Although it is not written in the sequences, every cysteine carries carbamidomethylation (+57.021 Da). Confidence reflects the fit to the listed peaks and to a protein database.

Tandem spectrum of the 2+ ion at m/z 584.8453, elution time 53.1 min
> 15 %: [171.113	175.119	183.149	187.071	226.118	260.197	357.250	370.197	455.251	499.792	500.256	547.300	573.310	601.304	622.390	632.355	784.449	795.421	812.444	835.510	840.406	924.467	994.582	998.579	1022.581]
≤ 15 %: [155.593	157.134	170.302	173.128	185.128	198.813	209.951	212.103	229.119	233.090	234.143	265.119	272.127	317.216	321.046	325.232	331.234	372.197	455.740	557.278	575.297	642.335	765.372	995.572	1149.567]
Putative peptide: GLYGRPPAPIK (near certain, 99%)
Modified residues: none
Formula: C55H89N15O13
Calculated mass: 1167.6764 Da
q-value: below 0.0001
Source protein: Oxaloacetate decarboxylase alpha chain (oadA, O67544)
Position in protein: 372-382
Organism: Aquifex aeolicus
Precursor neutral mass: 1167.676 Da
Residues the ladder does not order: G1-L2, G4-R5, P6-A8
Assignments:
260.197: y2
357.250: y3
622.390: y6
835.510: y8
998.579: y9
499.792: y9 2+
171.113: b2
547.300: b5
812.444: b8
455.251: b9 2+
1022.581: b10
795.421: b8-NH3
784.449: a8
994.582: a10

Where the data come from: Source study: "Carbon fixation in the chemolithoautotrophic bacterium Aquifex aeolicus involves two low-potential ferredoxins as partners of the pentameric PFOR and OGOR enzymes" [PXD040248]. This one is from Aquifex aeolicus. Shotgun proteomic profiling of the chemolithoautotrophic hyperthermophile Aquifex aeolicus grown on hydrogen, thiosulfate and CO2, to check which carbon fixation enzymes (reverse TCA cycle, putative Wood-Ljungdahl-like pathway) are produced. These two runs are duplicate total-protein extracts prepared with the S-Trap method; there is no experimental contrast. Digested with trypsin. The mass spectrometer used was Q Exactive, with HCD as the fragmentation method.